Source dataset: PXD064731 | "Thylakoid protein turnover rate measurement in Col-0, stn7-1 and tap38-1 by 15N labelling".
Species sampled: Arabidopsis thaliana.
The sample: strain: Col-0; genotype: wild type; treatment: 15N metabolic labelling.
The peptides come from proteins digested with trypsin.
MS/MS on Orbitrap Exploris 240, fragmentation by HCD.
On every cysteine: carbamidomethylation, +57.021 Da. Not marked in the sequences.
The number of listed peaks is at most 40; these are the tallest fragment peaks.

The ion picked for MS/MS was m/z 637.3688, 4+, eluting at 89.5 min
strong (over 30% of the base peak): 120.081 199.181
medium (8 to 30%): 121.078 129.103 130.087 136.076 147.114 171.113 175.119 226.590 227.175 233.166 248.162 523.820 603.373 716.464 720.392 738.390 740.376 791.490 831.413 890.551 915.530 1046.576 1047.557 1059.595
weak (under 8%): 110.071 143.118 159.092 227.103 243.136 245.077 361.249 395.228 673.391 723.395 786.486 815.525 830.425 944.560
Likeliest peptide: KHIIEGIVVGLDNVDEVIELITK (0.99)
Mods: none
Formula: C115H196N28O36
Calculated mass: 2545.4367 Da
Precursor error: +3.7 ppm
Intensity explained: 26%
Bonds covered: 11 of 22
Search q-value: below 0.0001
Fragment assignments: 716.46 = y(6), 890.55 = b(8), 248.16 = y(2), 129.10 = y(1)-H2O, 147.11 = y(1), 1059.60 = y(9), 791.49 = b(7), 603.37 = y(5), 130.09 = y(1)-NH3, 523.82 = b(10)++, 110.07 = H immonium, 944.56 = y(8), 815.53 = y(7), 361.25 = y(3)